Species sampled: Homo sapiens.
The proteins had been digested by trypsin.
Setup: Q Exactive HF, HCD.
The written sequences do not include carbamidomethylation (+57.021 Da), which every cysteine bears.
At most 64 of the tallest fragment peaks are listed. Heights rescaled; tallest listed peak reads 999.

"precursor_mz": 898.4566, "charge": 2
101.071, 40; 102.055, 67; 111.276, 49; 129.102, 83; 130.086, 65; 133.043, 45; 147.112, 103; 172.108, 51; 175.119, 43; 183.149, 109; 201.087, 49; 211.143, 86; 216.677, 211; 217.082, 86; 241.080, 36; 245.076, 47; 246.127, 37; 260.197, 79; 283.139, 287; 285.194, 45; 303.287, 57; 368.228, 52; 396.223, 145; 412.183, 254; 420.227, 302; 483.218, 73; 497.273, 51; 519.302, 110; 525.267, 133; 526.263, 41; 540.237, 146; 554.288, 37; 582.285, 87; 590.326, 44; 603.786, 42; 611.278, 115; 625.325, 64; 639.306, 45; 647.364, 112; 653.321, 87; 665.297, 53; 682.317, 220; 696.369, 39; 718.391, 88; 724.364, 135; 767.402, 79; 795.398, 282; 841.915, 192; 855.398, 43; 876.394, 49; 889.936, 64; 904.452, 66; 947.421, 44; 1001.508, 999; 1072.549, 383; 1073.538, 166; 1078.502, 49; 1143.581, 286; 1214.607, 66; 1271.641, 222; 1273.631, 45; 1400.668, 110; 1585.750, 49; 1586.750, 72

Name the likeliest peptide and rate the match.
LPGQEGAAAPGEAGAVCLK, probability 99%

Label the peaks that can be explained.
147.11: y1, 260.20: y2, 420.23: y3, 519.30: y4, 590.33: y5, 647.36: y6, 718.39: y7, 904.45: y9, 1001.51: y10, 1072.55: y11, 1143.58: y12, 1214.61: y13, 1271.64: y14, 1400.67: y15, 1585.75: y17, 841.92: y18++, 211.14: b2, 396.22: b4, 525.27: b5, 582.29: b6, 653.32: b7, 724.36: b8, 795.40: b9, 1078.50: b12, 129.10: y1-H2O, 130.09: y1-NH3, 183.15: a2, 368.23: a4, 497.27: a5, 625.33: a7, 696.37: a8, 767.40: a9, 889.94: precursor-NH3++, 201.09: internal EA, 283.14: internal PGQ, 412.18: internal PGQE, 483.22: internal PGEAGA, 540.24: internal PGQEGA, 101.07: imm(Q), 102.06: imm(E), 133.04: imm(C(cam)), 1586.75: y17 iso1

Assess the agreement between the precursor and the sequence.
m/z (calc) = 898.4540; error = +2.9 ppm.

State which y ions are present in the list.
y1, y2, y3, y4, y5, y6, y7, y9, y10, y11, y12, y13, y14, y15, y17 and y18.

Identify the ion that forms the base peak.
The peak at m/z 1001.508 is y10: the last 10 residues (PGEAGAVCLK), charge 1+.

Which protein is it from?
G protein-regulated inducer of neurite outgrowth 1 (GPRIN1, Q7Z2K8), residues 642 to 660.